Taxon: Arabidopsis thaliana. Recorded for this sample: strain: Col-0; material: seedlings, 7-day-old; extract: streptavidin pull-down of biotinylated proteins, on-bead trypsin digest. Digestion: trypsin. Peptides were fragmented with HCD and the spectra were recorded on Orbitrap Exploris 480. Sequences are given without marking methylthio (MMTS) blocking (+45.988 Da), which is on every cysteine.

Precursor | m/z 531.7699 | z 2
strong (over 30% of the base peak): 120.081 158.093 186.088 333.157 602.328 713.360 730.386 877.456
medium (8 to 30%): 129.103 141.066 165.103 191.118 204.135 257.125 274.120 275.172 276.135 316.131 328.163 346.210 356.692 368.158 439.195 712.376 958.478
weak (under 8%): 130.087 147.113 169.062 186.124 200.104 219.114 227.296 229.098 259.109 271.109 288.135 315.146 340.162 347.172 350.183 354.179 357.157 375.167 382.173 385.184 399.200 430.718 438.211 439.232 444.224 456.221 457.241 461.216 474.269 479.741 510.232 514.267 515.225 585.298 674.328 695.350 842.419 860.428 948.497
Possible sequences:
1. NAFQAGQAAGK	0.99
Modifications: none
Chemical formula: C45H71N15O15
Error: -0.2 ppm
Intensity explained: 80%
Bond coverage: 9 of 10
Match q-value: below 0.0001
From protein: Stress-induced protein KIN2 (KIN2, P31169)
Species: Arabidopsis thaliana
Precursor neutral mass: 1061.525 Da
Residues the ladder does not order: A5-G6
Ion assignments: 120.081 [immonium F] | 129.103 [y1-H2O+] | 130.087 [y1-NH3+] | 147.113 [y1+] | 158.093 [a2+] | 169.062 [b2-NH3+] | 186.088 [b2+] | 186.124 [y2-H2O+] | 191.118 [AF-CO internal] | 200.104 [QA internal] | 204.135 [y2+] | 219.114 [AF internal] | 257.125 [QAG internal] | 275.172 [y3+] | 276.135 [FQ internal] | 315.146 [b3-H2O+] | 316.131 [b3-NH3+] | 328.163 [AGQA internal] | 333.157 [b3+] | 346.210 [y4+] | 347.172 [AFQ internal] | 385.184 [QAGQ internal] | 430.718 [y9-NH3++] | 439.232 [y9++] | 457.241 [y5-NH3+] | 461.216 [b4+] | 474.269 [y5+] | 514.267 [y6-NH3+] | 515.225 [b5-NH3+] | 585.298 [y7-NH3+] | 602.328 [y7+] | 713.360 [y8-NH3+] | 730.386 [y8+] | 860.428 [y9-NH3+] | 877.456 [y9+] | 948.497 [y10+]